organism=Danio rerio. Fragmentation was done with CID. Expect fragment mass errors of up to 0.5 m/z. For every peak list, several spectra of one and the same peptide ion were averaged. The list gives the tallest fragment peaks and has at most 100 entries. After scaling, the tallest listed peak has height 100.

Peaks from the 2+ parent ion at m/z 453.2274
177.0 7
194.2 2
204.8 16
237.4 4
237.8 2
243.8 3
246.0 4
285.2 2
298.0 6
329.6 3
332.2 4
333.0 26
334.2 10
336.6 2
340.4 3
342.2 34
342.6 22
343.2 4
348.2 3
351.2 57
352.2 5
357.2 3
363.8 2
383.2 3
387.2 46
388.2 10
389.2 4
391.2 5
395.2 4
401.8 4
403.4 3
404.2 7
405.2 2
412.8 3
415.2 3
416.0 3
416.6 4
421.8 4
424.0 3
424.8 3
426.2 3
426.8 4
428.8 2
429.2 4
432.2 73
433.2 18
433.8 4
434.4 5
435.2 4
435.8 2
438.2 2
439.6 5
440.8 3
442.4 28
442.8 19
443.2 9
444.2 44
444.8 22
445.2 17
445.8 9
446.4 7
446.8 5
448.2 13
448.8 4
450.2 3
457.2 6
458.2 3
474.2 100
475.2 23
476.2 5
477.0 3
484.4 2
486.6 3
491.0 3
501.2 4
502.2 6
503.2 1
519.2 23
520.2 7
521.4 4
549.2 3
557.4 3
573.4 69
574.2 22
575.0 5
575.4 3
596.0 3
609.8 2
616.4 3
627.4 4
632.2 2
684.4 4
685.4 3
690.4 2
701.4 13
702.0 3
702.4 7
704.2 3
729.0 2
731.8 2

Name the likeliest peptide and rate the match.
  GFQVSPDR (99%)

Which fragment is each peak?
474.2 (y4), 432.2 (b4), 573.4 (y5), 351.2 (y6^2+), 387.2 (y3), 444.2 (precursor-H2O^2+), 333.0 (b3), 475.2 (y4 iso1), 519.2 (b5), 433.2 (b4 iso1), 701.4 (y6), 388.2 (y3 iso1), 520.2 (b5 iso1), 502.2 (b5-NH3), 457.2 (y4-NH3), 501.2 (b5-H2O), 415.2 (b4-NH3), 503.2 (b5-NH3 iso1)